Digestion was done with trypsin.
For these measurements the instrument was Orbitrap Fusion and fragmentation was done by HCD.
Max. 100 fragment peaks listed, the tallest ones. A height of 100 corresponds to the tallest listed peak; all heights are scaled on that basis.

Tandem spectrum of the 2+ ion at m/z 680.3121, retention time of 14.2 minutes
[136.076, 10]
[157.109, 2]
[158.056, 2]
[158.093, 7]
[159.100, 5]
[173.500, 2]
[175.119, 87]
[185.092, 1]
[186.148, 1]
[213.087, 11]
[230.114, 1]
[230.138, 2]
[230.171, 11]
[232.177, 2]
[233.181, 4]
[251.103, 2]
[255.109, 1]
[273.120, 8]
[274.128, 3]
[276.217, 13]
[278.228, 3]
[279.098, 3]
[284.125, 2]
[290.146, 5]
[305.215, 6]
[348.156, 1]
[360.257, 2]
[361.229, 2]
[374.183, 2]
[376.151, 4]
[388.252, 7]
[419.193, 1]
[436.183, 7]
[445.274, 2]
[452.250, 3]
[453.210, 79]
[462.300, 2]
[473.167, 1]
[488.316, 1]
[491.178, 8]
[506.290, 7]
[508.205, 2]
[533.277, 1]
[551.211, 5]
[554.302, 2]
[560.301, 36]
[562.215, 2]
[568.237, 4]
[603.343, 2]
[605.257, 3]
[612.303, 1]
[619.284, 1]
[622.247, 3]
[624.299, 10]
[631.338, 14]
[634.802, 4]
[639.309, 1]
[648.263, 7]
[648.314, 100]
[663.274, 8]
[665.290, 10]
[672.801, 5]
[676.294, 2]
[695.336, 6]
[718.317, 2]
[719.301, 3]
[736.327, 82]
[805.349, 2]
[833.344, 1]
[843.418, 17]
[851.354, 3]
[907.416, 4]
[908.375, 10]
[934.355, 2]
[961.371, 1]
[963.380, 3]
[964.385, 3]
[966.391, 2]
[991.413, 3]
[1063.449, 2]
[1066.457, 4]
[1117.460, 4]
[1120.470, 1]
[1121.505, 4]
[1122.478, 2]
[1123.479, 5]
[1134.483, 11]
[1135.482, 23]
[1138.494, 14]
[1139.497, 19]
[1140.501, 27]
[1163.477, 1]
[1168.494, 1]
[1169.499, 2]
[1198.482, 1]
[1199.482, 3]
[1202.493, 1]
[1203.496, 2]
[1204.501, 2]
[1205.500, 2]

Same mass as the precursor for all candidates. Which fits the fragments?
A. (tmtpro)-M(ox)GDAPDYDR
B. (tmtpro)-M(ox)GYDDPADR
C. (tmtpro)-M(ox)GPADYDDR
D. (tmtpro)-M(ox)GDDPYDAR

Option A, (tmtpro)-M(ox)GDAPDYDR. Matched b and y ions per candidate: 12 for A, 5 for B, 6 for C and 6 for D.

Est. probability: 99%
Fragment assignments: 648.314: prec-CH4SO++ | 175.119: y1 | 736.327: y6 | 453.210: y3 | 560.301: b3-CH4SO | 843.418: b6-CH4SO | 631.338: b4-CH4SO | 213.087: int(PD) | 136.076: Y immonium | 665.290: y5 | 908.375: y8 | 624.299: b3 | 273.120: y2-NH3 | 491.178: int(PDYD) | 648.263: y5-NH3 | 436.183: y3-NH3 | 158.093: y1-NH3 | 695.336: b4 | 305.215: cleaved tag | 290.146: y2 | 551.211: y4-NH3 | 907.416: b6 | 1121.505: b8-CH4SO | 376.151: int(PDY) | 568.237: y4 | 279.098: int(DY) | 719.301: y6-NH3 | 851.354: y7 | 452.250: b1 | 718.317: y6-H2O | 157.109: y1-H2O | 284.125: int(DAP) | 251.103: int(DY-CO) | 445.274: b2-CH4SO | 833.344: y7-H2O | 185.092: int(PD-CO)